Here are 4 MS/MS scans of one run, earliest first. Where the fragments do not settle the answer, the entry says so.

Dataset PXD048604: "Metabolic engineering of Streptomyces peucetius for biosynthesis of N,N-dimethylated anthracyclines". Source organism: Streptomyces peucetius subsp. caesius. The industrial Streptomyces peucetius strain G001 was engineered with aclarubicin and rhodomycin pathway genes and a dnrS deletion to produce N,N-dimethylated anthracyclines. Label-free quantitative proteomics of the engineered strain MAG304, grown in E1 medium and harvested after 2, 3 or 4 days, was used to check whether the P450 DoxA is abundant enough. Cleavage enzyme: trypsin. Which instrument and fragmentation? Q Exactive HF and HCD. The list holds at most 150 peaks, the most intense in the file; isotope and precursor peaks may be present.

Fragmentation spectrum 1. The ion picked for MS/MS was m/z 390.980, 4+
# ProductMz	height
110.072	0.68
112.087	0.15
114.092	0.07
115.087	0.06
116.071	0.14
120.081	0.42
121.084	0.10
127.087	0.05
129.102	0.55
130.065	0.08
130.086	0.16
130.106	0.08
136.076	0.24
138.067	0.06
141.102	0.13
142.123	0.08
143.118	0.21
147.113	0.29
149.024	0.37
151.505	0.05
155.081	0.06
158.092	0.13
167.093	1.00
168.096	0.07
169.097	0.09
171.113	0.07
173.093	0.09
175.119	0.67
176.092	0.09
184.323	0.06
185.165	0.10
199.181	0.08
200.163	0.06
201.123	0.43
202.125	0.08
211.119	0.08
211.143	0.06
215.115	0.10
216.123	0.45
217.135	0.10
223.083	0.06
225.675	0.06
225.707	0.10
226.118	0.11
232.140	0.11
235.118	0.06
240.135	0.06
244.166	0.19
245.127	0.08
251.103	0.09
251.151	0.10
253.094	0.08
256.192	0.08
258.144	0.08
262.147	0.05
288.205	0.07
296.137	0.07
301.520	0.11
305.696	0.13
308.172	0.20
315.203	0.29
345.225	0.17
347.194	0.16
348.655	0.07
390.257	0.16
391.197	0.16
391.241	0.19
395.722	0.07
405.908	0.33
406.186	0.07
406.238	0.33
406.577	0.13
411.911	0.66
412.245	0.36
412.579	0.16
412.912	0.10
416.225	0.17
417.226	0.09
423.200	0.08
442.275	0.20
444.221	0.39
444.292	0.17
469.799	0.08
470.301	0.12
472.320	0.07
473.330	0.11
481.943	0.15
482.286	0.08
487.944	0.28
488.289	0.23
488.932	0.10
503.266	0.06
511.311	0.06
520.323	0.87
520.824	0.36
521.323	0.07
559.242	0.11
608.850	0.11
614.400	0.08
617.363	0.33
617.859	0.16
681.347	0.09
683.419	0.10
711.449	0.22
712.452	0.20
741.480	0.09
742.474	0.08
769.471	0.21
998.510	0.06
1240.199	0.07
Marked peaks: 175.119 (y1 +R); 232.140 (y2 +G); 345.225 (y3 +I); 444.292 (y4 +V); 614.400 (y6 +GI); 711.449 (y7 +P); 469.799 (y9^2 +AR); 520.323 (y10^2 +T); 617.363 (y11^2 +H(+57.02)); 411.911 (y11^3); 487.944 (y13^3 +DI); 158.092 (y1-NH3); 215.115 (y2-NH3); 423.200 (DIH(+57.02) internal); 110.072 (imm. H); 112.087 (imm. R-NH3); 412.245 (y11^3+i); 412.579 (y11^3+2i); 412.912 (y11^3+3i); 520.824 (y10^2+i); 521.323 (y10^2+2i); 617.859 (y11^2+i); 712.452 (y7+i)
Match: VDIH(+57.02)TARPGIVIGR
Certainty: 0.45
Not ruled out: (+57.02)-VDIHTARPGIVIGR, 0.30; other, 0.25
Same sequence; the site is what is uncertain.

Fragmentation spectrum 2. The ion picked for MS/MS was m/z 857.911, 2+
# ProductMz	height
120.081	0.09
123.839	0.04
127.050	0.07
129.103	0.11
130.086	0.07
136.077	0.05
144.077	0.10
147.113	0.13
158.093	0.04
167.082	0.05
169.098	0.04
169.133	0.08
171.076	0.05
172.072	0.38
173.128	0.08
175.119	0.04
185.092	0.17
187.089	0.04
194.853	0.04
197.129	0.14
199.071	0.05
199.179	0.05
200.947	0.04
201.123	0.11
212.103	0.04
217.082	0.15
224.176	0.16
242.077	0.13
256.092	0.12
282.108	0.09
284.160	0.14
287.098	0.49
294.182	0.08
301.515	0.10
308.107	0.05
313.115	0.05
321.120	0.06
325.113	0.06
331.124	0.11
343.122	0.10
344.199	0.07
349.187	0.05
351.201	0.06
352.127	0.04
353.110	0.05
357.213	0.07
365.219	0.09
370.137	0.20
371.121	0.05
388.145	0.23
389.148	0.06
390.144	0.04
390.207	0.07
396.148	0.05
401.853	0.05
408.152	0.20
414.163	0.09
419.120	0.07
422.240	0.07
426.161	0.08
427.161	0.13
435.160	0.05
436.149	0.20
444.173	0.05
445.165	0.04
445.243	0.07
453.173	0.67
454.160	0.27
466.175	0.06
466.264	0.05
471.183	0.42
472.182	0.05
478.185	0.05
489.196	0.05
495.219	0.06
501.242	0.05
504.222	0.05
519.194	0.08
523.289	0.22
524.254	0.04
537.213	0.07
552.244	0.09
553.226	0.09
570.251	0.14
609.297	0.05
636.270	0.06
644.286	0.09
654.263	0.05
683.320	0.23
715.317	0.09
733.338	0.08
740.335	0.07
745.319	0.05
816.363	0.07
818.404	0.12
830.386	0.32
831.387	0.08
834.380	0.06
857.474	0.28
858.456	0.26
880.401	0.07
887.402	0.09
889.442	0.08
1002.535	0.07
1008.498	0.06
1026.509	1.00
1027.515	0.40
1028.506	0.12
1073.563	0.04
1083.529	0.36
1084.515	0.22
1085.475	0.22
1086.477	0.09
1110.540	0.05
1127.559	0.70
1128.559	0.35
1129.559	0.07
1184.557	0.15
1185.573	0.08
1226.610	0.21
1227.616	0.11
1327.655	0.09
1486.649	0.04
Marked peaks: 147.113 (y1 +K); 294.182 (y2 +F); 365.219 (y3 +A); 466.264 (y4 +T); 523.289 (y5 +G); 683.320 (y6 +C(+57.02)); 830.386 (y7 +F); 1026.509 (y9 +PV); 1127.559 (y10 +T); 1226.610 (y11 +V); 1327.655 (y12 +T); 172.072 (b2 +(+57.02)-GG); 287.098 (b3 +D); 388.145 (b4 +T); 489.196 (b5 +T); 129.103 (y1-H2O); 130.086 (y1-NH3); 1008.498 (y9-H2O); 1110.540 (y10-NH3); 370.137 (b4-H2O); 471.183 (b5-H2O); 570.251 (b6-H2O); 144.077 (a2); 169.133 (PV-CO internal); 173.128 (TV-CO internal); 197.129 (PV internal); 199.071 (DT-H2O internal); 201.123 (TV internal); 217.082 (DT internal); 308.107 (FC(+57.02) internal); 344.199 (PVF internal); 390.144 (C(+57.02)GTA internal); 445.243 (TPVF internal); 466.175 (FC(+57.02)GT internal); 120.081 (imm. F); 389.148 (b4+i); 472.182 (b5-H2O+i); 831.387 (y7+i); 1027.515 (y9+i); 1128.559 (y10+i); 1129.559 (y10+2i); 1227.616 (y11+i)
Match: (+57.02)-GGDTTVTPVFC(+57.02)GTAFK
Certainty: 0.75
Not ruled out: other, 0.25

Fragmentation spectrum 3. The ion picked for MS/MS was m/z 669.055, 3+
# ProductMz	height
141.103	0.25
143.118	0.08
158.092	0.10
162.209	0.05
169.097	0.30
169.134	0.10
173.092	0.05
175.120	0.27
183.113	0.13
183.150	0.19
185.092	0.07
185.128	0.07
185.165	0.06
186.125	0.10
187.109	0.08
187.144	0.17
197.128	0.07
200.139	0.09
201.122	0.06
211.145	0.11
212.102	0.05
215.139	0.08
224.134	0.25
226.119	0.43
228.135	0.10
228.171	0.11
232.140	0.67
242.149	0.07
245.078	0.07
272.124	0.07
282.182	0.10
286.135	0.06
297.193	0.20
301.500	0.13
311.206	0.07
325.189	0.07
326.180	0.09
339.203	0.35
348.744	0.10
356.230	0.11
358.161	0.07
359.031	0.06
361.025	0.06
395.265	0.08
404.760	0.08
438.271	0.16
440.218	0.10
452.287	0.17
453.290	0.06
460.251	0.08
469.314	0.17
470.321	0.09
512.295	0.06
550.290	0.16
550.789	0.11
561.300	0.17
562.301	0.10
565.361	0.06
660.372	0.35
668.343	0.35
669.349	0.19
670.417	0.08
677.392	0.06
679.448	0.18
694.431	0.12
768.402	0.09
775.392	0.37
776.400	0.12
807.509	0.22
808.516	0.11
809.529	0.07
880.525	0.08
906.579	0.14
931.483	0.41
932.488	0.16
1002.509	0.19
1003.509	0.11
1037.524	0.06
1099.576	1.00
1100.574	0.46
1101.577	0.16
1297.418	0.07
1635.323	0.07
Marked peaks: 175.120 (y1 +R); 232.140 (y2 +G); 460.251 (y4 +ID); 561.300 (y5 +T); 660.372 (y6 +V); 775.392 (y7 +D); 931.483 (y9 +GV); 1099.576 (y11 +PA); 550.290 (y11^2); 228.135 (b2 +(+57.02)-IG); 356.230 (b3 +K); 469.314 (b4 +L); 679.448 (b6 +PI); 807.509 (b7 +Q); 906.579 (b8 +V); 158.092 (y1-NH3); 339.203 (b3-NH3); 452.287 (b4-NH3); 143.118 (a1); 200.139 (a2); 141.103 (PA-CO internal); 169.097 (PA internal); 169.134 (VP-CO internal); 183.113 (VT-H2O internal); 183.150 (LP-CO internal); 186.125 (GK internal); 187.144 (TI-CO internal); 197.128 (VP internal); 201.122 (VT internal); 211.145 (LP internal); 215.139 (TI internal); 226.119 (PAG internal); 242.149 (IQ internal); 272.124 (GVD internal); 325.189 (QVP internal); 438.271 (PIQV internal); 440.218 (PAGVD internal); 453.290 (b4-NH3+i); 470.321 (b4+i); 550.789 (y11^2+i); 562.301 (y5+i); 776.400 (y7+i); 808.516 (b7+i); 932.488 (y9+i); 1100.574 (y11+i); 1101.577 (y11+2i)
Match: (+57.02)-IGKLPIQVPAGVDVTIDGR
Certainty: 0.70
Not ruled out: other, 0.30

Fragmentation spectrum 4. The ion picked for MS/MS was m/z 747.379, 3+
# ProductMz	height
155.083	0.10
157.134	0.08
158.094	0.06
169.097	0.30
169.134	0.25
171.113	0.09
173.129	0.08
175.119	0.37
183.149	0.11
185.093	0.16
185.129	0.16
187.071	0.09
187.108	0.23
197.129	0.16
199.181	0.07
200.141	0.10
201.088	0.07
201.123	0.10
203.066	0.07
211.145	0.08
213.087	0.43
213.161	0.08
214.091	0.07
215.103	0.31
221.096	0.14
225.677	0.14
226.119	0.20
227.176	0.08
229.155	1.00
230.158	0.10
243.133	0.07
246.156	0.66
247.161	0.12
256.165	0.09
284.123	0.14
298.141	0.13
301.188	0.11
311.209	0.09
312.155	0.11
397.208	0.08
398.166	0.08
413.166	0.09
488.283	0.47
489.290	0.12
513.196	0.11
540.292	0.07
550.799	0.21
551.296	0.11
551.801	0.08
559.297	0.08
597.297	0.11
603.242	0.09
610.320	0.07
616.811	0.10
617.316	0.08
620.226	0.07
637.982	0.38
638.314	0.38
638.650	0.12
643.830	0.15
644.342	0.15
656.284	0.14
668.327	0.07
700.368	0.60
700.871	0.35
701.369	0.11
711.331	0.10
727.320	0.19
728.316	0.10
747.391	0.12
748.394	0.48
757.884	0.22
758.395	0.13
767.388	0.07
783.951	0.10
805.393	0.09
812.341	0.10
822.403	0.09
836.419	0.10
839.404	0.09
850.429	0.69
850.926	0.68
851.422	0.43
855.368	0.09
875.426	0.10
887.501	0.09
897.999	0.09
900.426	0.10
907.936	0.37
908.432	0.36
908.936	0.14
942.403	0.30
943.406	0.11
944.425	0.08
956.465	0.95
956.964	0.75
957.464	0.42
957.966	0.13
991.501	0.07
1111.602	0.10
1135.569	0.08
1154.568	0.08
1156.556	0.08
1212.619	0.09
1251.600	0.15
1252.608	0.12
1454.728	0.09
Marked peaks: 175.119 (y1 +R); 246.156 (y2 +A); 488.283 (y4 +LE); 700.368 (y6 +PD); 550.799 (y9^2 +MIR); 643.830 (y11^2 +AD); 757.884 (y13^2 +DL); 850.429 (y15^2 +GQ); 907.936 (y16^2 +D); 956.465 (y17^2 +P); 637.982 (y17^3); 215.103 (b2 +VD); 158.094 (y1-NH3); 187.108 (a2); 398.166 (PDGQ internal); 513.196 (PDGQD internal); 247.161 (y2+i); 489.290 (y4+i); 551.296 (y9^2+i); 551.801 (y9^2+2i); 638.314 (y17^3+i); 638.650 (y17^3+2i); 701.369 (y6+i); 850.926 (y15^2+i); 851.422 (y15^2+2i); 908.432 (y16^2+i); 908.936 (y16^2+2i); 956.964 (y17^2+i); 957.464 (y17^2+2i); 957.966 (y17^2+3i)
Match: VDIPDGQDLADMIRPDLEAR with an M+1 precursor
Certainty: 0.90
PTMs: none | Intensity explained: 49% | Cleavages seen: 11 of 19 | Protein's organism: Streptomyces peucetius | Order not shown by the fragments: V1-D2, G6-Q7, D8-L9, A10-D11, M12-R14, P15-D16, L17-E18